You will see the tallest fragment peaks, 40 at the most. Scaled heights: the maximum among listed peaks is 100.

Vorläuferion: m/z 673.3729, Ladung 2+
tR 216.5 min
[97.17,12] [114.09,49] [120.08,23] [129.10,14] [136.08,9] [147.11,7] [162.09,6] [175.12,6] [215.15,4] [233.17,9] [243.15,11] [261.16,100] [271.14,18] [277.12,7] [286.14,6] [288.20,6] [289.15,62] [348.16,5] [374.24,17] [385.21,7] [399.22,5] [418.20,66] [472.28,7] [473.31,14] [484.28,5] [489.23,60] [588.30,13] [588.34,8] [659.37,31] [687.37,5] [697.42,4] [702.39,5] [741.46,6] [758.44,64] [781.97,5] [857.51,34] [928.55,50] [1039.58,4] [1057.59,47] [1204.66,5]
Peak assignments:
m/z 418.20: b3
m/z 758.44: y7
m/z 289.15: b2
m/z 489.23: b4
m/z 928.55: y9
m/z 114.09: a1
m/z 1057.59: y10
m/z 857.51: y8
m/z 659.37: y6
m/z 120.08: imm. F
m/z 271.14: b2-H2O
m/z 374.24: y3
m/z 129.10: y1-H2O
m/z 473.31: y4
m/z 588.30: b5
m/z 588.34: y5
m/z 385.21: internal VVAD
m/z 147.11: y1
m/z 277.12: internal FE
m/z 286.14: internal VAD
m/z 1204.66: y11
m/z 399.22: internal EAVV
m/z 348.16: internal FEA
m/z 687.37: b6
m/z 1039.58: y10-H2O
Likeliest peptide: (+42.01)-VFEAVVADVLNK, almost certain
Elemental formula: C62H100N14O19
Precursor error: +1.7 ppm
Share of listed intensity explained: 76%
Bonds covered: 10 of 11
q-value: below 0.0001
Source protein: Intermembrane lipid transfer protein Vps13 (Vps13, A1Z713)
Protein's organism: Drosophila melanogaster
Residues whose order the peaks leave open: L10-N11

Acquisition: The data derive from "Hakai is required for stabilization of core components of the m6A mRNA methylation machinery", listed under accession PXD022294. The biological source of the sample is Drosophila melanogaster. The sample: strain: S2R+; material: cells; genotype: control knockdown (lacZ dsRNA). Protease: trypsin. Which instrument and fragmentation? Q Exactive Plus and HCD.